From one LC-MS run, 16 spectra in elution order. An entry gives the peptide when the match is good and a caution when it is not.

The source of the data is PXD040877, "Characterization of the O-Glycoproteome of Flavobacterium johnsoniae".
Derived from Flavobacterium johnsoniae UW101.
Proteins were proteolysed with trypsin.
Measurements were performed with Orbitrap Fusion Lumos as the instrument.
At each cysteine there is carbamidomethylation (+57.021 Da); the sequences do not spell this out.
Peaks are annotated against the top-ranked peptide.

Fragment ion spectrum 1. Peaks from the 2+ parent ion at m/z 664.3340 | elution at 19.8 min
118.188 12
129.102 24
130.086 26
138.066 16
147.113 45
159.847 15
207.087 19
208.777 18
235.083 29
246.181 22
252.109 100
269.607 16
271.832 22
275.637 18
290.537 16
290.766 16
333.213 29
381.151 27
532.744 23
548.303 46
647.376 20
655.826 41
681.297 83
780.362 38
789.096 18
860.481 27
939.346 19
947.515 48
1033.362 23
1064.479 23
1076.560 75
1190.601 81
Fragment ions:
147.113  y1+ +K
246.181  y2+ +V
333.213  y3+ +S
548.303  y5+ +TN
647.376  y6+ +V
860.481  y8+ +NV
947.515  y9+ +S
1076.560  y10+ +E
1190.601  y11+ +N
252.109  b2+ +HN
381.151  b3+ +E
681.297  b6+ +SNV
780.362  b7+ +V
129.102  y1-H2O+
130.086  y1-NH3+
235.083  b2-NH3+
1064.479  b10-H2O+
532.744  b10-H2O++
655.826  precursor-NH3++
Suggested sequence: HNESNVVTNSVK (prob. 0.99)
Intensity explained: 78%
Bond coverage: 9 of 11
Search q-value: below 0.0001
Source protein: Uncharacterized protein (Fjoh_0601, A5FMD1)

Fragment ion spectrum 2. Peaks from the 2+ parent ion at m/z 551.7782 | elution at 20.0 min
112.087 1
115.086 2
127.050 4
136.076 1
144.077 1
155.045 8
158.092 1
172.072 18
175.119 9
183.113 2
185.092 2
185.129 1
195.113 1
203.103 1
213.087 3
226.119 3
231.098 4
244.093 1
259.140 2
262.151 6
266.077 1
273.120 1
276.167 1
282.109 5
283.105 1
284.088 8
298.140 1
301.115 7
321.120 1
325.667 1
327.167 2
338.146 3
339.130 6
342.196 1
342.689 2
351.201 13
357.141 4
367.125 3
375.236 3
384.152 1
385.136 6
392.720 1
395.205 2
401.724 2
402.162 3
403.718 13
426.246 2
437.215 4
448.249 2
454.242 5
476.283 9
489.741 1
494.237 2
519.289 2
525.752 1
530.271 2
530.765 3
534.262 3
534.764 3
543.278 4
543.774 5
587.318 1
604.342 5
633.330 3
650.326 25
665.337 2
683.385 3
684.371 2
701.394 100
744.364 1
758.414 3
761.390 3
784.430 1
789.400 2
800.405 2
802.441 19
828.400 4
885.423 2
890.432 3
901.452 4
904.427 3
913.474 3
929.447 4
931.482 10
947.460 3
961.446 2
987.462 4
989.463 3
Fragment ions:
604.342  y5+
701.394  y6+ +P
351.201  y6++
758.414  y7+ +G
244.093  b2+ +EN
402.162  b4+ +TG
587.318  y5-NH3+
683.385  y6-H2O+
684.371  y6-NH3+
342.196  y6-H2O++
342.689  y6-NH3++
384.152  b4-H2O+
385.136  b4-NH3+
273.120  int. NTG
Suggested sequence: ENTGPKNQSK (prob. 0.55); else ENTGKPNQSK (prob. 0.10)
Two adjacent residues could be the other way round.

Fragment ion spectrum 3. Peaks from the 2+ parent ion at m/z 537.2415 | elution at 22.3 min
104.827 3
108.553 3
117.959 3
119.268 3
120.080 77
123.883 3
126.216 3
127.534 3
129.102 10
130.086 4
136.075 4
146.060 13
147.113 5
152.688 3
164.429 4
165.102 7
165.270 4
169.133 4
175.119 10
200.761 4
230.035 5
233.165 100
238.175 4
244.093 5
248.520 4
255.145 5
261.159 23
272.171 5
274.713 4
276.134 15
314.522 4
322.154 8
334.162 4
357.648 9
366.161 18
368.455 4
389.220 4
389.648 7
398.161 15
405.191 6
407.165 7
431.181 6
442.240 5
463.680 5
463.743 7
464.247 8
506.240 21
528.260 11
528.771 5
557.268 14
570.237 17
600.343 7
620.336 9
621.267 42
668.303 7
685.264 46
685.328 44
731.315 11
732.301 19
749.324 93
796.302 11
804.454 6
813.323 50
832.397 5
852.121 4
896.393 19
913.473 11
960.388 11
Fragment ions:
175.119  y1+ +R
322.154  y2+ +M[Oxidation]
570.237  y4+ +TM[Oxidation]
685.264  y5+ +D
813.323  y6+ +Q
407.165  y6++
960.388  y7+ +F
261.159  b2+ +LF
389.220  b3+ +Q
405.191  y3-CH4SO+
506.240  y4-CH4SO+
621.267  y5-CH4SO+
749.324  y6-CH4SO+
796.302  y6-NH3+
398.161  y6-H2O++
896.393  y7-CH4SO+
233.165  a2+
244.093  int. QD
276.134  int. FQ
120.080  F immonium
Suggested sequence: LFQDTM[Oxidation]M[Oxidation]R (prob. 0.99)
Intensity explained: 63%
Bond coverage: 6 of 7
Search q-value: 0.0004
Source protein: 3-hydroxyacyl-CoA dehydrogenase, NAD-binding (Fjoh_4753, A5FAL7)

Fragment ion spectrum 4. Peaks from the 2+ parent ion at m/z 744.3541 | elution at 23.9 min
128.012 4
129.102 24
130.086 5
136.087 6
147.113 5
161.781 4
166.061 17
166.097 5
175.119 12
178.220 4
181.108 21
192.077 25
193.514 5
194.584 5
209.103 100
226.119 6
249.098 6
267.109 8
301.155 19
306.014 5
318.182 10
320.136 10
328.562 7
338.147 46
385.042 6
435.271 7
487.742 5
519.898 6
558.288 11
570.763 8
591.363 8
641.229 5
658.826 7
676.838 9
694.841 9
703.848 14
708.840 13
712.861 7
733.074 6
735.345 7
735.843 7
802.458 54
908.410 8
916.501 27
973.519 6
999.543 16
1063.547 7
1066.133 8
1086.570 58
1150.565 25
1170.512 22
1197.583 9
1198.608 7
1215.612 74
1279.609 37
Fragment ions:
175.119  y1+ +R
435.271  y3+ +IF
591.363  y5+ +GV
802.458  y7+ +PN
916.501  y8+ +N
1063.547  y9+ +M[Oxidation]
1150.565  y10+ +S
1279.609  y11+ +E
708.840  y12++ +H
209.103  b2+ +AH
338.147  b3+ +E
999.543  y9-CH4SO+
1086.570  y10-CH4SO+
1215.612  y11-CH4SO+
676.838  y12-CH4SO++
320.136  b3-H2O+
181.108  a2+
735.345  precursor-H2O++
735.843  precursor-NH3++
249.098  int. HE-H2O
267.109  int. HE
Suggested sequence: AHESM[Oxidation]NPNGVIFR (prob. 0.99)
Intensity explained: 65%
Bond coverage: 9 of 12
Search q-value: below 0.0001
Source protein: Uncharacterized protein (Fjoh_0752, A5FLY0)

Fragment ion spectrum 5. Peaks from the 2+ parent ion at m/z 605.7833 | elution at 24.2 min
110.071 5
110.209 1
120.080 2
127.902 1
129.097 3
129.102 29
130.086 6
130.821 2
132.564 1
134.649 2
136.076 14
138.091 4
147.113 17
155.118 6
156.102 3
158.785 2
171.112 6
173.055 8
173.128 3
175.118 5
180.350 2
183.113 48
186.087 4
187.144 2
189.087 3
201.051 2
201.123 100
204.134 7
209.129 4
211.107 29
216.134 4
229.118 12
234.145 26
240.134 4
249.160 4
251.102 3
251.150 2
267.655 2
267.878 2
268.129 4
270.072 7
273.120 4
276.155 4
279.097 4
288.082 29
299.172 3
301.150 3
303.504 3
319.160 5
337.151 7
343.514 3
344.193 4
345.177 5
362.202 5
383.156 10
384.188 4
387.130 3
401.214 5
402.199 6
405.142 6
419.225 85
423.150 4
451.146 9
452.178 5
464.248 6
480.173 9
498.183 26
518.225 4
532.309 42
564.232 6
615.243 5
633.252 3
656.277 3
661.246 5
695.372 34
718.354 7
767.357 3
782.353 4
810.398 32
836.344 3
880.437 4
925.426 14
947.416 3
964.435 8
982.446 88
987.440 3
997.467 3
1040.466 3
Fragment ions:
147.113  y1+ +K
234.145  y2+ +S
362.202  y3+ +Q
419.225  y4+ +G
532.309  y5+ +I
695.372  y6+ +Y
810.398  y7+ +D
925.426  y8+ +D
982.446  y9+ +G
229.118  b2+ +EV
129.102  y1-H2O+
130.086  y1-NH3+
216.134  y2-H2O+
344.193  y3-H2O+
345.177  y3-NH3+
401.214  y4-H2O+
402.199  y4-NH3+
964.435  y9-H2O+
211.107  b2-H2O+
268.129  b3-H2O+
383.156  b4-H2O+
498.183  b5-H2O+
661.246  b6-H2O+
201.123  a2+
171.112  int. IG
173.055  int. GD
186.087  int. GQ
251.102  int. DY-CO
273.120  int. GQS
279.097  int. DY
288.082  int. GDD
299.172  int. IGQ
451.146  int. GDDY
136.076  Y immonium
Suggested sequence: EVGDDYIGQSK (prob. 0.99)
Intensity explained: 73%
Bond coverage: 9 of 10
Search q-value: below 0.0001
Source protein: RagB/SusD domain protein (Fjoh_1925, A5FIL9)

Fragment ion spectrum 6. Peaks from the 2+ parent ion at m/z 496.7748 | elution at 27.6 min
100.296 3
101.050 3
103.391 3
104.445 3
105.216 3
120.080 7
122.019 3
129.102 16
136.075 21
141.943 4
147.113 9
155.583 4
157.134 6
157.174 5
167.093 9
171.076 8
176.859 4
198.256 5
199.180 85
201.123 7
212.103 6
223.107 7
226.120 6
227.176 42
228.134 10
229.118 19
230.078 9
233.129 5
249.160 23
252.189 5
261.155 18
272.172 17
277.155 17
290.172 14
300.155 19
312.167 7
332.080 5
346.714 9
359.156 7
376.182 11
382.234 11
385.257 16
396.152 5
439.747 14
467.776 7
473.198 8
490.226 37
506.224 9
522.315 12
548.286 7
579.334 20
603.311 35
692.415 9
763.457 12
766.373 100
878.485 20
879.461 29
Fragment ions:
147.113  y1+ +K
261.155  y2+ +N
376.182  y3+ +D
490.226  y4+ +N
603.311  y5+ +L
766.373  y6+ +Y
879.461  y7+ +L
227.176  b2+ +IL
129.102  y1-H2O+
359.156  y3-NH3+
473.198  y4-NH3+
199.180  a2+
228.134  int. LN
230.078  int. ND
249.160  int. LY-CO
277.155  int. LY
506.224  int. YLND
136.075  Y immonium
Suggested sequence: ILYLNDNK (prob. 0.99)
Intensity explained: 60%
Bond coverage: 7 of 7
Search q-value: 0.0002
Source protein: Two component regulator three Y domain protein (Fjoh_0602, A5FMD2)

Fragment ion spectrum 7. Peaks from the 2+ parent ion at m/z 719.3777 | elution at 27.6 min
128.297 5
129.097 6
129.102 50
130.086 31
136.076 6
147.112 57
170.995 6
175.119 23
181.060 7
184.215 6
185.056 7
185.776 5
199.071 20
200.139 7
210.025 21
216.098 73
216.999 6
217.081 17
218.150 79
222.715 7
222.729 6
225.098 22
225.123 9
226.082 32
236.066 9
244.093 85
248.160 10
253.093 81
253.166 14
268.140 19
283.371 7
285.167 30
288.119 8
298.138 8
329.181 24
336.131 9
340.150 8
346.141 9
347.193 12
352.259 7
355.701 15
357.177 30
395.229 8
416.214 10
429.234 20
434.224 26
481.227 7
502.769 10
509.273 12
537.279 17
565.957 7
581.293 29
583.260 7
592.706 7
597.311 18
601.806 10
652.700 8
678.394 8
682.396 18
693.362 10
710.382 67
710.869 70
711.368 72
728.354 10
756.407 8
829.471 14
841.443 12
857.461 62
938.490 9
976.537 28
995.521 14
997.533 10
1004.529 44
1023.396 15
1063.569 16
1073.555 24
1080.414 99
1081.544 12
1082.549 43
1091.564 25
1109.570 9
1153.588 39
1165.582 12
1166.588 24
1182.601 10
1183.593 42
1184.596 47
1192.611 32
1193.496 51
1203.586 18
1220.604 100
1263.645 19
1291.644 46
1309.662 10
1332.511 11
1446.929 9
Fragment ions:
147.112  y1+ +K
218.150  y2+ +A
347.193  y3+ +E
434.224  y4+ +S
581.293  y5+ +F
728.354  y6+ +F
841.443  y7+ +L
1153.588  y10+ +PSQ
285.167  b2+ +QR
597.311  b5+ +PSQ
355.701  b6++ +L
857.461  b7+ +F
429.234  b7++
1004.529  b8+ +F
502.769  b8++
1091.564  b9+ +S
1220.604  b10+ +E
1291.644  b11+ +A
129.102  y1-H2O+
130.086  y1-NH3+
200.139  y2-H2O+
329.181  y3-H2O+
416.214  y4-H2O+
268.140  b2-NH3+
693.362  b6-NH3+
1073.555  b9-H2O+
537.279  b9-H2O++
1203.586  b10-NH3+
601.806  b10-H2O++
829.471  a7+
976.537  a8+
1063.569  a9+
1192.611  a10+
1263.645  a11+
710.869  precursor-NH3++
199.071  int. SE-H2O
216.098  int. SQ
217.081  int. SE
288.119  int. SEA
711.368  precursor-NH3++ M+1
Suggested sequence: QRPSQLFFSEAK (prob. 0.99)
Intensity explained: 54%
Bond coverage: 8 of 11
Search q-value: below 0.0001
Source protein: Aldo/keto reductase (Fjoh_2503, A5FGY2)

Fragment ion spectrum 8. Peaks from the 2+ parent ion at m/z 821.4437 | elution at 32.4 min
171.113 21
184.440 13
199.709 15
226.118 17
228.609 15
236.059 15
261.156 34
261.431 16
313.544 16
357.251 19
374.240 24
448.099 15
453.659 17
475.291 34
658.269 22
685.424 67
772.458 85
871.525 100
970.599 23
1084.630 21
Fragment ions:
261.156  y2+ +NK
374.240  y3+ +I
475.291  y4+ +T
685.424  y6+ +PL
772.458  y7+ +S
871.525  y8+ +V
970.599  y9+ +V
1084.630  y10+ +N
171.113  b2+ +VA
Suggested sequence: VANDGTNVVSPLTINK (prob. 0.99)
Intensity explained: 69%
Bond coverage: 9 of 15
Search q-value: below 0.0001
Source protein: Conserved repeat domain protein (Fjoh_3952, A5FCV7)

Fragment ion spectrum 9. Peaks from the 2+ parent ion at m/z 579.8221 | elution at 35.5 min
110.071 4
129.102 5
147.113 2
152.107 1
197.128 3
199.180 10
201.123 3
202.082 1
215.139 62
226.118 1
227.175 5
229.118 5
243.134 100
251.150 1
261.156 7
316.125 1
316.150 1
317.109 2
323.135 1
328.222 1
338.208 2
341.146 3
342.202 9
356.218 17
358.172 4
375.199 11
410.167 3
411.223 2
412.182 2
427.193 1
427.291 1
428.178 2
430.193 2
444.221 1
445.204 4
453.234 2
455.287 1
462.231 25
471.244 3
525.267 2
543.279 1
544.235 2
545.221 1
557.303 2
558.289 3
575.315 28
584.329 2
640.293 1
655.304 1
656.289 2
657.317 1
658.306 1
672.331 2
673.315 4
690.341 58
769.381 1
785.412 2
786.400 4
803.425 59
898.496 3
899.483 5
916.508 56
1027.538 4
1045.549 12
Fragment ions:
147.113  y1+ +K
261.156  y2+ +N
375.199  y3+ +N
462.231  y4+ +S
575.315  y5+ +L
690.341  y6+ +D
803.425  y7+ +L
916.508  y8+ +I
1045.549  y9+ +E
243.134  b2+ +LE
356.218  b3+ +I
584.329  b5+ +LD
129.102  y1-H2O+
358.172  y3-NH3+
444.221  y4-H2O+
445.204  y4-NH3+
557.303  y5-H2O+
558.289  y5-NH3+
672.331  y6-H2O+
673.315  y6-NH3+
785.412  y7-H2O+
786.400  y7-NH3+
899.483  y8-NH3+
1027.538  y9-H2O+
338.208  b3-H2O+
215.139  a2+
328.222  a3+
199.180  int. IL-CO
201.123  int. LS
202.082  int. SN
227.175  int. IL
229.118  int. LD
316.125  int. SNN
316.150  int. DLS
342.202  int. ILD
430.193  int. DLSN
455.287  int. ILDL
471.244  int. EILD
Suggested sequence: LEILDLSNNK (prob. 0.99)
Intensity explained: 92%
Bond coverage: 9 of 9
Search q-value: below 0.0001
Source protein: PKD domain containing protein (Fjoh_0604, A5FMD4)

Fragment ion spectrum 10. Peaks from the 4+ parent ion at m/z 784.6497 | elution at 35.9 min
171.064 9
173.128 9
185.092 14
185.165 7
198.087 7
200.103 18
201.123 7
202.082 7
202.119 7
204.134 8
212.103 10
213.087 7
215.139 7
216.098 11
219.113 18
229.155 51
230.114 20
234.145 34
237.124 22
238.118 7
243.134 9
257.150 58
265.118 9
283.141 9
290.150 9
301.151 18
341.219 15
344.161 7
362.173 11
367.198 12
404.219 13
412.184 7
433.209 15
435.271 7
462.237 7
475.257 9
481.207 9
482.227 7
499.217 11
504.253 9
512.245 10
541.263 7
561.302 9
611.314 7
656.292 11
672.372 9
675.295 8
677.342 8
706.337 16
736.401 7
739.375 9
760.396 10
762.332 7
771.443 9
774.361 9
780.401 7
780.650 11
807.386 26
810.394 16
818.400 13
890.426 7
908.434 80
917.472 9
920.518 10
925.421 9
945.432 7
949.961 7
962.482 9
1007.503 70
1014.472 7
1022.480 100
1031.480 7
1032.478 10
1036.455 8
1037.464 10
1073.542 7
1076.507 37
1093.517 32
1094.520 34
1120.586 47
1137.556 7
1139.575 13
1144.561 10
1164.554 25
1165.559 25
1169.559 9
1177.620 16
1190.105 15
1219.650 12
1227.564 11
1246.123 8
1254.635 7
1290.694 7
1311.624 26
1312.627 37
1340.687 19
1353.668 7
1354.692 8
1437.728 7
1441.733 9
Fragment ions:
234.145  y2+ +SK
706.337  y6+
807.386  y7+ +T
908.434  y8+ +T
1007.503  y9+ +V
504.253  y9++
1120.586  y10+ +I
1219.650  y11+ +V
1290.694  y12+ +A
1139.575  y21++
1190.105  y22++ +T
230.114  b2+ +QT
301.151  b3+ +A
890.426  y8-H2O+
212.103  b2-H2O+
213.087  b2-NH3+
283.141  b3-H2O+
412.184  b4-NH3+
499.217  b5-NH3+
611.314  b6-H2O+
739.375  b7-H2O+
1227.564  b12-H2O+
949.961  b18-H2O++
202.119  a2+
780.401  precursor-NH3++++
433.209  int. DFAV
462.237  int. KDFA
672.372  int. PIKDFA
780.650  precursor-NH3++++ M+1
Suggested sequence: QTAQSIQTGENSPIKDFAVIVTTNKDDSK (prob. 0.90)
Intensity explained: 33%
Bond coverage: 12 of 28
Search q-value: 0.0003
Source protein: Peptidase family M56, BlaR1 (Fjoh_2771, A5FG75)

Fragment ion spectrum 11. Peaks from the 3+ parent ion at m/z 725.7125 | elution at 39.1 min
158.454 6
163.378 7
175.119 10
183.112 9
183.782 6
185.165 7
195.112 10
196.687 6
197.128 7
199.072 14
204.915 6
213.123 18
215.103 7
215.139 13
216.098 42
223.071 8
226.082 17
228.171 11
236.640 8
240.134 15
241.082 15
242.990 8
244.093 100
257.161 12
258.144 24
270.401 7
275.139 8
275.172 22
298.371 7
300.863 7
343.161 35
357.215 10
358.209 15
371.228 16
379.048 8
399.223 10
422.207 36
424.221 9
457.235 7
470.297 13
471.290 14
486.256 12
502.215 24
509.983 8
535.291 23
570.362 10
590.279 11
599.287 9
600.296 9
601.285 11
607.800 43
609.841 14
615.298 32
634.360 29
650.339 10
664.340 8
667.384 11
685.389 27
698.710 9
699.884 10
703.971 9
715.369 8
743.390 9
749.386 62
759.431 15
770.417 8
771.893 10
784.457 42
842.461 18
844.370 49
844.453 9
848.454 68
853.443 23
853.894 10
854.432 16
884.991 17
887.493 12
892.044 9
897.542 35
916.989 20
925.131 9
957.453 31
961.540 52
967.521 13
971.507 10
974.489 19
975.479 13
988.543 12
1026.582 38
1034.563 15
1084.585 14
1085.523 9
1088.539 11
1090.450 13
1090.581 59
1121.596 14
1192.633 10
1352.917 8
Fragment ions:
275.172  y2+ +QK
422.207  y3+ +M[Oxidation]
535.291  y4+ +L
634.360  y5+ +V
749.386  y6+ +D
848.454  y7+ +V
961.540  y8+ +I
1090.581  y9+ +E
609.841  y10++ +K
916.989  y15++
244.093  b2+ +NE
343.161  b3+ +V
600.296  b5+ +KE
844.370  b7+ +ED
957.453  b8+ +L
607.800  b10++ +KE
664.340  b11++ +I
257.161  y2-H2O+
258.144  y2-NH3+
358.209  y3-CH4SO+
471.290  y4-CH4SO+
570.362  y5-CH4SO+
685.389  y6-CH4SO+
784.457  y7-CH4SO+
897.542  y8-CH4SO+
1026.582  y9-CH4SO+
884.991  y15-CH4SO++
226.082  b2-H2O+
599.287  b10-NH3++
216.098  a2+
215.103  int. VD
228.171  int. VK
357.215  int. EVK
371.228  int. LKE
470.297  int. KEIV
486.256  int. EVKE
502.215  int. KEED
Suggested sequence: NEVKEEDLKEIVDVLM[Oxidation]QK (prob. 0.99)
Intensity explained: 61%
Bond coverage: 13 of 17
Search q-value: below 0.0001
Source protein: ATPase/kinase involved in NAD metabolism-like protein (Fjoh_1586, A5FJJ4)

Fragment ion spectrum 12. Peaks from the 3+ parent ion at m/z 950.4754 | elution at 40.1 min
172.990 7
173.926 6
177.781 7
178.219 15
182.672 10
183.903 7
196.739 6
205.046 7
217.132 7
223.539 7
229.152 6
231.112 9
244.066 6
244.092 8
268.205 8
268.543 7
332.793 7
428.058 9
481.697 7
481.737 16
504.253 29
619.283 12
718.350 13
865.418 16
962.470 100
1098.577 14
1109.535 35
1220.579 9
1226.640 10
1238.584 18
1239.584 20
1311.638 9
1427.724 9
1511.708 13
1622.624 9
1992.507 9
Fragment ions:
504.253  y4+
619.283  y5+ +D
718.350  y6+ +V
865.418  y7+ +F
962.470  y8+ +P
481.737  y8++
1109.535  y9+ +F
1238.584  y10+ +E
1311.638  y24++
1098.577  b11+
1226.640  b12+ +Q
1220.579  y10-H2O+
244.092  int. NE
1239.584  y10+ M+1
Suggested sequence: VKEGVNEGTLAQLSNAEFPFVDQSNR (prob. 0.90)
Intensity explained: 63%
Bond coverage: 10 of 25
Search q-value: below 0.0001
Source protein: Uncharacterized protein (Fjoh_0601, A5FMD1)

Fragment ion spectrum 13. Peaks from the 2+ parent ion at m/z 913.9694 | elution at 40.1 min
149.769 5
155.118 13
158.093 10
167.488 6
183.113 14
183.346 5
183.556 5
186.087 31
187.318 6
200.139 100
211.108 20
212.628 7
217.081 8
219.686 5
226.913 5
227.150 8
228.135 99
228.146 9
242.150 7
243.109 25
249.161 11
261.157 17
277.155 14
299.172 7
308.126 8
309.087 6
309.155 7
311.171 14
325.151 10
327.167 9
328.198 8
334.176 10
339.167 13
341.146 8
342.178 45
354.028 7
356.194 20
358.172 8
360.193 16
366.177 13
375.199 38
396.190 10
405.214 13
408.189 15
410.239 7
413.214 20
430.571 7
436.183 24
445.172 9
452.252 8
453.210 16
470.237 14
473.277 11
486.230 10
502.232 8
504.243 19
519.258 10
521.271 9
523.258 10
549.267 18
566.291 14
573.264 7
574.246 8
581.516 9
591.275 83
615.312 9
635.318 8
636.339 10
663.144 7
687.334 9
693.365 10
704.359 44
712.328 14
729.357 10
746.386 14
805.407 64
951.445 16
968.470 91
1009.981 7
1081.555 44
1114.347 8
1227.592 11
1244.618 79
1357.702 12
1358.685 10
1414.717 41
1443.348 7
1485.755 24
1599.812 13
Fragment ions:
261.157  y2+ +NK
375.199  y3+ +N
504.243  y4+ +E
591.275  y5+ +S
704.359  y6+ +L
805.407  y7+ +T
968.470  y8+ +Y
1081.555  y9+ +I
1244.618  y10+ +Y
1357.702  y11+ +L
1414.717  y12+ +G
1485.755  y13+ +A
1599.812  y14+ +N
228.135  b2+ +NL
342.178  b3+ +N
413.214  b4+ +A
470.237  b5+ +G
746.386  b7+ +LY
358.172  y3-NH3+
486.230  y4-H2O+
573.264  y5-H2O+
574.246  y5-NH3+
687.334  y6-NH3+
951.445  y8-NH3+
1227.592  y10-NH3+
211.108  b2-NH3+
325.151  b3-NH3+
396.190  b4-NH3+
453.210  b5-NH3+
566.291  b6-NH3+
729.357  b7-NH3+
200.139  a2+
158.093  int. NA-CO
186.087  int. NA
217.081  int. SE
242.150  int. AGL
243.109  int. NAG
249.161  int. LY-CO
277.155  int. LY
299.172  int. LNA
334.176  int. GLY
356.194  int. LNAG
405.214  int. AGLY
445.172  int. SENN
Suggested sequence: NLNAGLYIYTLSENNK (prob. 0.99)
Intensity explained: 73%
Bond coverage: 13 of 15
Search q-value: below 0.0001
Source protein: Endonuclease/exonuclease/phosphatase (Fjoh_0074, A5FNW0)

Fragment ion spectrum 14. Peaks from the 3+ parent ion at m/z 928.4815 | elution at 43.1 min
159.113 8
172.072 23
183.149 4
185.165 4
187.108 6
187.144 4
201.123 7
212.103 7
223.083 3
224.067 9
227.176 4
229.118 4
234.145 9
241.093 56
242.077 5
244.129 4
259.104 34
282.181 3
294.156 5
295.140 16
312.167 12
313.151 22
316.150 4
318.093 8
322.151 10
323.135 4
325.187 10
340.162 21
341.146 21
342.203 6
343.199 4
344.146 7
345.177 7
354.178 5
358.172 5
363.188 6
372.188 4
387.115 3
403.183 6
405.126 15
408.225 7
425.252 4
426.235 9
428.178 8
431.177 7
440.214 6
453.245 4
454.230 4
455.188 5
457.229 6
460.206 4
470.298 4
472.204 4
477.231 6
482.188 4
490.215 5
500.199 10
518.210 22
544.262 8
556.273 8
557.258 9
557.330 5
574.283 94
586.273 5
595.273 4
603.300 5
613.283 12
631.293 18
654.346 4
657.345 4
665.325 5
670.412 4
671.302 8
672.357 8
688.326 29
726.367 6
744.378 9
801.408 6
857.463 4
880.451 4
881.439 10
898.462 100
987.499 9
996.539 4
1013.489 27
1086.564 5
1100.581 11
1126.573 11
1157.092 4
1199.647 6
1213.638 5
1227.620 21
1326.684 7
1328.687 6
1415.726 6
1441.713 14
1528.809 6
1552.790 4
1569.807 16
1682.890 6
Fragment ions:
234.145  y2+ +SK
363.188  y3+ +E
477.231  y4+ +N
574.283  y5+ +P
688.326  y6+ +N
801.408  y7+ +L
898.462  y8+ +P
1013.489  y9+ +D
1126.573  y10+ +I
1227.620  y11+ +T
1326.684  y12+ +V
1441.713  y13+ +D
1569.807  y14+ +K
1682.890  y15+ +I
1157.092  y21++
1213.638  y22++ +L
172.072  b2+ +GN
259.104  b3+ +S
358.172  b4+ +V
345.177  y3-H2O+
460.206  y4-NH3+
556.273  y5-H2O+
557.258  y5-NH3+
671.302  y6-NH3+
880.451  y8-H2O+
881.439  y8-NH3+
1552.790  y14-NH3+
241.093  b3-H2O+
242.077  b3-NH3+
340.162  b4-H2O+
341.146  b4-NH3+
453.245  b5-H2O+
454.230  b5-NH3+
159.113  int. SV-CO
187.108  int. SV
201.123  int. LS
212.103  int. NP
227.176  int. IL
229.118  int. DI
244.129  int. KD
316.150  int. DVT
318.093  int. SDD
325.187  int. PLN
342.203  int. DIL
343.199  int. KDV
344.146  int. DDI
403.183  int. LSSD
405.126  int. SSDD
428.178  int. PNES
431.177  int. SDDI
440.214  int. DPLN
455.188  int. NPNE
457.229  int. DDIL
470.298  int. LIKD
665.325  int. PLNPNE
Suggested sequence: GNSVLSSDDILIKDVTIDPLNPNESK (prob. 0.99)
Intensity explained: 69%
Bond coverage: 18 of 25
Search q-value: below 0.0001
Source protein: CARDB domain-containing protein (Fjoh_0549, A5FMI0)

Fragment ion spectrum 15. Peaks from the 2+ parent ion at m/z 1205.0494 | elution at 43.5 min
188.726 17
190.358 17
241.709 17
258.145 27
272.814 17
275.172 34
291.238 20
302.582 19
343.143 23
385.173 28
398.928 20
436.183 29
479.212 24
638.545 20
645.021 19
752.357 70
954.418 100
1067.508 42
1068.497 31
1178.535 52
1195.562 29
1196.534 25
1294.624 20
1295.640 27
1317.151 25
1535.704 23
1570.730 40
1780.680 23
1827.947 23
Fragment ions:
275.172  y2+ +QK
752.357  y6+
954.418  y8+ +SD
1067.508  y9+ +I
1195.562  y10+ +Q
1294.624  y11+ +V
1570.730  y13+ +EF
479.212  b4+
258.145  y2-NH3+
1178.535  y10-NH3+
1196.534  precursor-NH3++
Suggested sequence: YSLDCSIEFVQISDSNFEQK (prob. 0.90)
Intensity explained: 54%
Bond coverage: 8 of 19
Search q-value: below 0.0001
Source protein: Secretion system C-terminal sorting domain-containing protein (Fjoh_1188, A5FKP5)

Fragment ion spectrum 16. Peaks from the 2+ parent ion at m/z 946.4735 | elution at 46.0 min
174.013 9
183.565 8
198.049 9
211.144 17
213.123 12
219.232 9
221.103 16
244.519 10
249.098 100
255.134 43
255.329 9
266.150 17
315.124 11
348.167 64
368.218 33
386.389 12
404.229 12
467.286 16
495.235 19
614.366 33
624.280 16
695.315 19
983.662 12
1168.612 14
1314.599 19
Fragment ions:
404.229  y3+ +WAK
614.366  y5+ +PL
249.098  b2+ +[Gln->pyro-Glu]-QH
348.167  b3+ +V
495.235  b4+ +F
624.280  b5+ +E
695.315  b6+ +A
221.103  a2+
211.144  int. PL
Suggested sequence: [Gln->pyro-Glu]-QHVFEAATTFYPLWAK (prob. 0.90)
Intensity explained: 55%
Bond coverage: 7 of 15
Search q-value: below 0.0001
Source protein: Candidate alpha,alpha-trehalase Glycoside hydrolase family 37 (Fjoh_1262, A5FKH1)